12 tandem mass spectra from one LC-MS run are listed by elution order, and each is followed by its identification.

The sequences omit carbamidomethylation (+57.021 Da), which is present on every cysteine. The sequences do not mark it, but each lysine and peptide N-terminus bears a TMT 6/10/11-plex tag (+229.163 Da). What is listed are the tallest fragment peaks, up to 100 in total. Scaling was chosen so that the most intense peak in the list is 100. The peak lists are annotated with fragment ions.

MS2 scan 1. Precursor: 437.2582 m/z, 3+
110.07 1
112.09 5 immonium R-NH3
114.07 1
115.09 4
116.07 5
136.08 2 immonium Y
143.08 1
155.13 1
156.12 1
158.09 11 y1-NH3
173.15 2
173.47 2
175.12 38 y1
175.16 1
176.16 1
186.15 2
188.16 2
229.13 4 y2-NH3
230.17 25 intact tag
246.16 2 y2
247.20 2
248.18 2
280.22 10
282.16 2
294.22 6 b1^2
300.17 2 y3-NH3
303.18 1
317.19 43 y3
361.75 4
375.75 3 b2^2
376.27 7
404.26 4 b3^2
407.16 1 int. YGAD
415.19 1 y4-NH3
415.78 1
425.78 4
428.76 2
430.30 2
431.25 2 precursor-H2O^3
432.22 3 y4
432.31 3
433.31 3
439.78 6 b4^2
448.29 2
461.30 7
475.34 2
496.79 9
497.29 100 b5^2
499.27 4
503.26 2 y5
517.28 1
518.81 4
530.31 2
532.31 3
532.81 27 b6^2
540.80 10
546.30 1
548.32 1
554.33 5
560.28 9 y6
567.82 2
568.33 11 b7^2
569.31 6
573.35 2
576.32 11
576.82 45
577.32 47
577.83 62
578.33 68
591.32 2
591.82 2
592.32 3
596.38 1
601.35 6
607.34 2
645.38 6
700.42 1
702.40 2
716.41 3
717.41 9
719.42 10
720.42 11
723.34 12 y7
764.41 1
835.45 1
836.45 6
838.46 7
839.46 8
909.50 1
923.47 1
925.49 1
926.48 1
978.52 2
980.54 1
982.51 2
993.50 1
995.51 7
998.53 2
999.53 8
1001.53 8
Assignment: KYGADAAR (secure, 99%)
PTMs: only the fixed ones
Elemental formula: C52[13C]8H98N14[15N]2O16
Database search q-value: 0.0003
Order taken from the database: none

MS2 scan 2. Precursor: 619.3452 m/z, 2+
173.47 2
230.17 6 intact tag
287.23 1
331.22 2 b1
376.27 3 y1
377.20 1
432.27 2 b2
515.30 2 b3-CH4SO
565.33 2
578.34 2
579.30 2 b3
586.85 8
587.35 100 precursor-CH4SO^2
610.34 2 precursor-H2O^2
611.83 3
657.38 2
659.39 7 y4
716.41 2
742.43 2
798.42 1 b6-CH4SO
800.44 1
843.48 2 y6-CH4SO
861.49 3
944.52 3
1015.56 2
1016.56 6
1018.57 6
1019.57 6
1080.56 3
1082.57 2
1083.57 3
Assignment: TTM(+15.99)PGEK (probable, 90%)
PTMs: oxidation on M3
Elemental formula: C47[13C]8H94N10[15N]2O17S
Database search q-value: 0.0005
Order taken from the database: P4-E6

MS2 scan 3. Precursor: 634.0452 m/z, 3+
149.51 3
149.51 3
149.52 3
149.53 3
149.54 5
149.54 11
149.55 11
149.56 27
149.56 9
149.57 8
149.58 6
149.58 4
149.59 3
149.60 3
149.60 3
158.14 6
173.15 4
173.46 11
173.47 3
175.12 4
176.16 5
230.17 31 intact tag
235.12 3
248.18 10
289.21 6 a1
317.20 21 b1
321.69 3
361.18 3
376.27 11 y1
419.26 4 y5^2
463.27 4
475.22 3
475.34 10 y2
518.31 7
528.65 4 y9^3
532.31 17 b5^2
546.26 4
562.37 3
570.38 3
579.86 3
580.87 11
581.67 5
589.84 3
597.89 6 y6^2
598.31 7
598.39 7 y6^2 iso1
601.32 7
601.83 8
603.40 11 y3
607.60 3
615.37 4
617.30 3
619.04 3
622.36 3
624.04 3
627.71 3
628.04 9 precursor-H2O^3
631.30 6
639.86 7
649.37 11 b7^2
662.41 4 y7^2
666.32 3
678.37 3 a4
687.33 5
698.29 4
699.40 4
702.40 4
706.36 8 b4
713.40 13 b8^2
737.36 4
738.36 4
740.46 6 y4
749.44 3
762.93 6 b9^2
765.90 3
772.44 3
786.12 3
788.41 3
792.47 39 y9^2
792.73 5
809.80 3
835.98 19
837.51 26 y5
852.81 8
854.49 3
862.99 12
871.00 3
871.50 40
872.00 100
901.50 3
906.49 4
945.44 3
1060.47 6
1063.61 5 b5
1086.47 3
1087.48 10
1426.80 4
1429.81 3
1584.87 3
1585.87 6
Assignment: SPYEKPHQVK (secure, 99%)
PTMs: only the fixed ones
Elemental formula: C79[13C]12H145N18[15N]3O22
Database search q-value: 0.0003
Order taken from the database: P2-Y3

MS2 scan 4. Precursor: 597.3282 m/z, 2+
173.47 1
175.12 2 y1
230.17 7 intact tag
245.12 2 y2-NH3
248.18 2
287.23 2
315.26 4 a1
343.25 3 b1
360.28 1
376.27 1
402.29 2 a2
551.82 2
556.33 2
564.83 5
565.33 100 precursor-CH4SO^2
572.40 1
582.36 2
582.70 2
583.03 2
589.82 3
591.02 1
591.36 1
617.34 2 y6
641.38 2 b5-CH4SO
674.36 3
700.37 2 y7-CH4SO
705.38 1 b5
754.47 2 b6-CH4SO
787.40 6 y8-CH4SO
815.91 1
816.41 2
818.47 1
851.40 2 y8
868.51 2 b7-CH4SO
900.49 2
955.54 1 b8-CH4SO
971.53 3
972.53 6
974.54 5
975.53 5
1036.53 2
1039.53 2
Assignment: ISM(+15.99)AGLNSR (probable, 90%)
PTMs: oxidation on M3
Elemental formula: C46[13C]4H89N14[15N]O16S
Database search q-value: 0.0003
Order taken from the database: S2-M3, A4-G5, L6-S8

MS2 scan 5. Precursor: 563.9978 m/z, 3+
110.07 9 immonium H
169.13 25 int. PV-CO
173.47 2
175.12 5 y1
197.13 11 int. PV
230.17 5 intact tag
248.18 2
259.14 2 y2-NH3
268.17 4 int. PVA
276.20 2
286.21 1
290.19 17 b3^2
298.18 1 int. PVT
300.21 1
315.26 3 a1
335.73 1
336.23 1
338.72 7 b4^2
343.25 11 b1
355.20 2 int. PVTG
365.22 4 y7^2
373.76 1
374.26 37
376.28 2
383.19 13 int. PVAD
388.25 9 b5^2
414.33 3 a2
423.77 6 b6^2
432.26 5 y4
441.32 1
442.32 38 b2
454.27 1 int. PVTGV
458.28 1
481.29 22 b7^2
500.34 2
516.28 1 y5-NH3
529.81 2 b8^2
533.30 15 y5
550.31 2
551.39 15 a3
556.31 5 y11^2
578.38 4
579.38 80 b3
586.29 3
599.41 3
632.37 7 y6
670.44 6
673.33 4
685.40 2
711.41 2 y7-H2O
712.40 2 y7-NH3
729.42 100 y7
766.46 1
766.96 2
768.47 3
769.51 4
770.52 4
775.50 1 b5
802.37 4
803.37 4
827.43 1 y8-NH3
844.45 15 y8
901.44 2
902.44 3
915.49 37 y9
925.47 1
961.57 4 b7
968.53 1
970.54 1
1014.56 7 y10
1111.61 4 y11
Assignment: LVHPVADPVTGVTR (secure, 99%)
PTMs: only the fixed ones
Elemental formula: C73[13C]4H129N20[15N]O21
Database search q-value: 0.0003
Order taken from the database: G11-T13

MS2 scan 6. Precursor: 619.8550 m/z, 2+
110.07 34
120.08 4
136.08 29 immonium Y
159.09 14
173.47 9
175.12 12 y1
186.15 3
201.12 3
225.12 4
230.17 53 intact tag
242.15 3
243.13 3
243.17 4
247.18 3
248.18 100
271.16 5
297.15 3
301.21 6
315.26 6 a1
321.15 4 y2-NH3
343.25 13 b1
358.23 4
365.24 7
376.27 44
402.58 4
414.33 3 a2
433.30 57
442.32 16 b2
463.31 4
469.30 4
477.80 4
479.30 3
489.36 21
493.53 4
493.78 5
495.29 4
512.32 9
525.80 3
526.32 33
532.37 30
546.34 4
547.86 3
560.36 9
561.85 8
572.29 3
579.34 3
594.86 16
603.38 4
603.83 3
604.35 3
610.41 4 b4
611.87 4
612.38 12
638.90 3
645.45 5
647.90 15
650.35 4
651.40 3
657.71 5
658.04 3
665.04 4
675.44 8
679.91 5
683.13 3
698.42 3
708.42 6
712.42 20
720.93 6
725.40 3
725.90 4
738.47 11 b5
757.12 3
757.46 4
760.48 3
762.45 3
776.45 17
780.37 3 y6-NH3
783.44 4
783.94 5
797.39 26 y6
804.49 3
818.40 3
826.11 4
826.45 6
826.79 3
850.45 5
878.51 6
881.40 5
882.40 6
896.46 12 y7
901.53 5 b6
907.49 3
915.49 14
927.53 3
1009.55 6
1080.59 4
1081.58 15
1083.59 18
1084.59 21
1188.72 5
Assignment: LVPAQYYR (probable, 90%)
PTMs: only the fixed ones
Elemental formula: C56[13C]4H92N13[15N]O14
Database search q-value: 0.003
Order taken from the database: P3-A4

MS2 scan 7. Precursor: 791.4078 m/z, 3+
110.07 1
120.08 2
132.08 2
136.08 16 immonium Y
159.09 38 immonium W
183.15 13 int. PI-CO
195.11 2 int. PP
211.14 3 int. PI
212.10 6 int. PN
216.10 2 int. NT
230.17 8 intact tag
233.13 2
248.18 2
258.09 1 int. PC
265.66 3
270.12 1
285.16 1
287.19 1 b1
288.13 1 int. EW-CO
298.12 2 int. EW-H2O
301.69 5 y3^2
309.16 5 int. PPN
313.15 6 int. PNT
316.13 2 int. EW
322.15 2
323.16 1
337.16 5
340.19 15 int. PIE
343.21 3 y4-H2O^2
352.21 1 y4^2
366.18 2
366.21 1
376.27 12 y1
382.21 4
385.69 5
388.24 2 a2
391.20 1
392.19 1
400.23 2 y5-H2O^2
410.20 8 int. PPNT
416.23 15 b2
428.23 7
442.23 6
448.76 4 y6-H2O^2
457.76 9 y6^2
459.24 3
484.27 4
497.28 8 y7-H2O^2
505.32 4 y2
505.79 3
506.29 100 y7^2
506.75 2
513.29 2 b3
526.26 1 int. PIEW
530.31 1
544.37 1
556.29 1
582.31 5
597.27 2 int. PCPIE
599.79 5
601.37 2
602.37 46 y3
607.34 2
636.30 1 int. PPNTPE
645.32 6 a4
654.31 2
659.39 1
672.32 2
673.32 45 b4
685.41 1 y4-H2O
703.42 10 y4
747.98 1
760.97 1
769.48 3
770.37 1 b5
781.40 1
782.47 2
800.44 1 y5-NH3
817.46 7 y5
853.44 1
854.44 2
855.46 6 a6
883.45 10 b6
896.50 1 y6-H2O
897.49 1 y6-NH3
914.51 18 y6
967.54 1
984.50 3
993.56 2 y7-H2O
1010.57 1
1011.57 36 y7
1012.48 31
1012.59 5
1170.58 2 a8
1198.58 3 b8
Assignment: GEPCPIEWYPPNTPEK (probable, 90%)
PTMs: only the fixed ones
Elemental formula: C103[13C]8H164N22[15N]2O31S
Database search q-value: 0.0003
Order taken from the database: E7-W8

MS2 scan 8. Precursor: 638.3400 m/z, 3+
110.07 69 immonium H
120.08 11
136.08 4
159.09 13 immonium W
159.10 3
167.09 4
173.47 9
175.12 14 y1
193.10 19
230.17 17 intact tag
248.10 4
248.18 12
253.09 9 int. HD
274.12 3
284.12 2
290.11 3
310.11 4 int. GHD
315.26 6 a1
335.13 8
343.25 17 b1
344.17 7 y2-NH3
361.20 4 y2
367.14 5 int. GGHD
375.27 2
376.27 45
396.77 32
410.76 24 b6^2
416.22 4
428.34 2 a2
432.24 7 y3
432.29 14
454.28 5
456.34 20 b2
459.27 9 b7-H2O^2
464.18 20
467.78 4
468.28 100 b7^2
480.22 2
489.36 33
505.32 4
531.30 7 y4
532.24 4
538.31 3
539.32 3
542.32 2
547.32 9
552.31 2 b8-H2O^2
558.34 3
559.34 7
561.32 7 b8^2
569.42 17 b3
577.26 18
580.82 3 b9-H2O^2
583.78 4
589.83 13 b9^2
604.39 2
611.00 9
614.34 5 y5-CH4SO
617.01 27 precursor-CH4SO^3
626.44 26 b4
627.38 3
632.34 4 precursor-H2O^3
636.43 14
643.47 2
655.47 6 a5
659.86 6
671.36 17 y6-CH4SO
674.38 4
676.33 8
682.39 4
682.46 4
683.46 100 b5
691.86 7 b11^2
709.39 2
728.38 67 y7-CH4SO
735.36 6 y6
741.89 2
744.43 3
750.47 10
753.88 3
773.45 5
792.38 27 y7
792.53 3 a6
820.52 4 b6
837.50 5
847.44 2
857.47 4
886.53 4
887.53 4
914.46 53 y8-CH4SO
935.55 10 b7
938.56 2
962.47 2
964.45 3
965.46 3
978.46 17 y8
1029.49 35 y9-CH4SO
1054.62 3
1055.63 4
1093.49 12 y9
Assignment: IILGGHDWGGM(+15.99)VAWR (secure, 99%)
PTMs: oxidation on M11
Elemental formula: C85[13C]4H134N23[15N]O21S
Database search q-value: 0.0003
Order taken from the database: G10-M11

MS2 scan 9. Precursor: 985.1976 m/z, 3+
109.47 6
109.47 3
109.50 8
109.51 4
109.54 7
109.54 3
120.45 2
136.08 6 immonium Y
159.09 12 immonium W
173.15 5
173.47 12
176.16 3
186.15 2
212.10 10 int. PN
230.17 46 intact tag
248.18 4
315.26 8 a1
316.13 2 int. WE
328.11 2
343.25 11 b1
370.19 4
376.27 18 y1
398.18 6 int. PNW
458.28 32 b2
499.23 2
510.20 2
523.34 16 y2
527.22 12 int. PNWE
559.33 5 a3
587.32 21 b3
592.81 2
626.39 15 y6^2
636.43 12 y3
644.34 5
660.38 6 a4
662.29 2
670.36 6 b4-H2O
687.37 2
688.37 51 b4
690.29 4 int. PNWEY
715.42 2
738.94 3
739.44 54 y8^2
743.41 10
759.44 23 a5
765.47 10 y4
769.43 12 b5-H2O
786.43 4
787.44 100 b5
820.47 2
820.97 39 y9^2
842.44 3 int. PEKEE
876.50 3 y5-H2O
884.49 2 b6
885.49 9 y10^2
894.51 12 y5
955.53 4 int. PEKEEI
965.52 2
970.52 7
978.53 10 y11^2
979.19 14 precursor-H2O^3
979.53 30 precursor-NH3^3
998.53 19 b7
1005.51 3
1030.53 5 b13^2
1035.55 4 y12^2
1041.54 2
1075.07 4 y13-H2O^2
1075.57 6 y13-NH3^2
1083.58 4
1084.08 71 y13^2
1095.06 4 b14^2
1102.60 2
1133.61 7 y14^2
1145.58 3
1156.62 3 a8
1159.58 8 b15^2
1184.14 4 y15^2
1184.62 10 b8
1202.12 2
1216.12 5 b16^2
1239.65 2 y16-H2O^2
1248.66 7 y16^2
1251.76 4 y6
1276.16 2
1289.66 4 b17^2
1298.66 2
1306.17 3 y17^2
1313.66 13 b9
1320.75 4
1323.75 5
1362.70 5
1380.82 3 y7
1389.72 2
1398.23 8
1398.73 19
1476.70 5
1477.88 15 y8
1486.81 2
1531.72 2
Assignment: LDETVPNWEYPEKEEIFK (secure, 99%)
PTMs: only the fixed ones
Elemental formula: C129[13C]12H212N25[15N]3O40
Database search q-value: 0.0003
Order taken from the database: none

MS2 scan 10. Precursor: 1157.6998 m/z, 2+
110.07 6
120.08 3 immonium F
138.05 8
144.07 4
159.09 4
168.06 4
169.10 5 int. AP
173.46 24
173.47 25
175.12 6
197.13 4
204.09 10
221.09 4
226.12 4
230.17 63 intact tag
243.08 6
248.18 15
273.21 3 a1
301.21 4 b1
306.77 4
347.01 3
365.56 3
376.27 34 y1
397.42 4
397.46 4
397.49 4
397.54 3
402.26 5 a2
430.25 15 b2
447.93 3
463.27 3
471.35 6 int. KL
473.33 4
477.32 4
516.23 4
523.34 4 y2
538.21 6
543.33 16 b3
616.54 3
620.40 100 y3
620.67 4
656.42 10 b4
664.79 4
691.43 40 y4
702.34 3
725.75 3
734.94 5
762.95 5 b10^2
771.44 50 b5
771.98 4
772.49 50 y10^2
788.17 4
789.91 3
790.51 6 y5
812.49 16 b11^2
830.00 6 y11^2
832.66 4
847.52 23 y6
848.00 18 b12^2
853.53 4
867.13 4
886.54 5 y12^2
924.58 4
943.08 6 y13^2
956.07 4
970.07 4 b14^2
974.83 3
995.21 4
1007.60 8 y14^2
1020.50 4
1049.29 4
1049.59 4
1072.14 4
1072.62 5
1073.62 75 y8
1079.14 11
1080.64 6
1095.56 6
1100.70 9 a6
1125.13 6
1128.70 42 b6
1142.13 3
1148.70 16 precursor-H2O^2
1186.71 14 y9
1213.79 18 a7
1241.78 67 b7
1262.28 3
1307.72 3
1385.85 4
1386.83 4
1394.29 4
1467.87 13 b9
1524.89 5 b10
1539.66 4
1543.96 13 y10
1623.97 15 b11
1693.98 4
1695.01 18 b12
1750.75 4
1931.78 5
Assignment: AELLDKLPEGVAPFK (secure, 99%)
PTMs: only the fixed ones
Elemental formula: C100[13C]12H183N20[15N]3O28
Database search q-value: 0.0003
Order taken from the database: P8-E9

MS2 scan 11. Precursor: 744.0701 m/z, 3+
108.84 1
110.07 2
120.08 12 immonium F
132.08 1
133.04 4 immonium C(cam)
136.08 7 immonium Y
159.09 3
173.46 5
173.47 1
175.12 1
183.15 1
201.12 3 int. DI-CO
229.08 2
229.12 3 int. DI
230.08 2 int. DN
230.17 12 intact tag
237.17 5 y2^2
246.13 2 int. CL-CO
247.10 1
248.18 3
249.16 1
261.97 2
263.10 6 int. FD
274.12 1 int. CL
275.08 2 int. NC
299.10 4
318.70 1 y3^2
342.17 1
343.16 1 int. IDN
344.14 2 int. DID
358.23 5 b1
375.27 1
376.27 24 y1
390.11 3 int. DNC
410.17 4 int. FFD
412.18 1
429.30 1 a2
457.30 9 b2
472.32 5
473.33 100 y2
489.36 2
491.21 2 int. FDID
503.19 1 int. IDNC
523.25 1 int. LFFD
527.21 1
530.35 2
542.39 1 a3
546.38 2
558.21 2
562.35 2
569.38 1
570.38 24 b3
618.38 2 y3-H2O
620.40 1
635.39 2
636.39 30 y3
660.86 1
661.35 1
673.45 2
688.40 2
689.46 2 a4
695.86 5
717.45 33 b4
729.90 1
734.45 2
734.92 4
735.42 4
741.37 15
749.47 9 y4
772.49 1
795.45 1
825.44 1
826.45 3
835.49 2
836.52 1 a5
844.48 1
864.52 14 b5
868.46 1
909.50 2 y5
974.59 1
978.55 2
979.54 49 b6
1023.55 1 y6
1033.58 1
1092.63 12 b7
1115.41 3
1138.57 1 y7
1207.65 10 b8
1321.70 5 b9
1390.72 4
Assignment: QVLFFDIDNCLYPK (secure, 99%)
PTMs: only the fixed ones
Elemental formula: C99[13C]8H162N20[15N]2O27S
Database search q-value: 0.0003
Order taken from the database: none

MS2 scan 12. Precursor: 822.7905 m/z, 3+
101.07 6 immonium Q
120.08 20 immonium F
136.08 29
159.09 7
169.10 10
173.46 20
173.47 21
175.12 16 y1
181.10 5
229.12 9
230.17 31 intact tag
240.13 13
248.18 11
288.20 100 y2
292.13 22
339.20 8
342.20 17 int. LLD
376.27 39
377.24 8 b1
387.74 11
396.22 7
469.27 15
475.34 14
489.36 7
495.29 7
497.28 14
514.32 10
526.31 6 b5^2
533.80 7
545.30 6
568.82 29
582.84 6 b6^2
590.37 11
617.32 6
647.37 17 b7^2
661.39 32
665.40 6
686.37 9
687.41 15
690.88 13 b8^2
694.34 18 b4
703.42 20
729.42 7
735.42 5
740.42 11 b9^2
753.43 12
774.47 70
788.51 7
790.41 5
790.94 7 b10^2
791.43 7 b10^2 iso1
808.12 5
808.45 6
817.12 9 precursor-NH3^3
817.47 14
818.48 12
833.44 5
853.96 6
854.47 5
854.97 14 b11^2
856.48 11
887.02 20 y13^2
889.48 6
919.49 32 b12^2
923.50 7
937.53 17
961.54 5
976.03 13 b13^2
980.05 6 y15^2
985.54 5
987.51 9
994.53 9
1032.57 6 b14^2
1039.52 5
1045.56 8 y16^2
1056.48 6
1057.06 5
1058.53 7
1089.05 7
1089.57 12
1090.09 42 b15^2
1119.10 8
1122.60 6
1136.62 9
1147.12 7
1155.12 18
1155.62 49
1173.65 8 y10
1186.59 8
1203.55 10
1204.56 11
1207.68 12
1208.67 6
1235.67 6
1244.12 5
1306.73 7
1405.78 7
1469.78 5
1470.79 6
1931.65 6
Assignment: FMADKLESVTQELLDLR (secure, 99%)
PTMs: only the fixed ones
Elemental formula: C104[13C]8H186N24[15N]2O33S
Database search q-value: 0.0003
Order taken from the database: A3-D4

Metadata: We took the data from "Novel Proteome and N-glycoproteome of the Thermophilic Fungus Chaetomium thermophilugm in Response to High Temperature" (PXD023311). This one is from Thermochaetoides thermophila. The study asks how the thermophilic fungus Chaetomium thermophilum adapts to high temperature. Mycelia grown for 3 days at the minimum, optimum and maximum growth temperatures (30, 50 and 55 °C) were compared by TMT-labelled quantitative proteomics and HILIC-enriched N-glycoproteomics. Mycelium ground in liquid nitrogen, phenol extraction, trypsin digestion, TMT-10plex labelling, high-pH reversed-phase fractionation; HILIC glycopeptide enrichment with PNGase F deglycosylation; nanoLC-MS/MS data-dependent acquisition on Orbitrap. Sample details: strain: CGMCC 3.17990; material: mycelium; medium: CCM medium; time: 3 days growth; temperature: 30, 50 and 55 °C mixed in one TMT set; fraction: 13. Protein digestion was performed with trypsin. The instrument was Q Exactive Plus, and the fragmentation method was HCD.